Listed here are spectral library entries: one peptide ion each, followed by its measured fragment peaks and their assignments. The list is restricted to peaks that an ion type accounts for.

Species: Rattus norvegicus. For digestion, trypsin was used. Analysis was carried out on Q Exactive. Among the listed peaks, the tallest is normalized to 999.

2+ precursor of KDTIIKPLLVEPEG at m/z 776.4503
187.070 188 y2-H2O
205.082 123 y2
227.103 342 b2-NH3
244.128 96 b2
302.137 999 y3
324.230 84 internal PLL
458.266 80 b4
571.344 135 b5
699.434 108 b6
1121.716 122 b10
1250.784 241 b11
Probability: 99%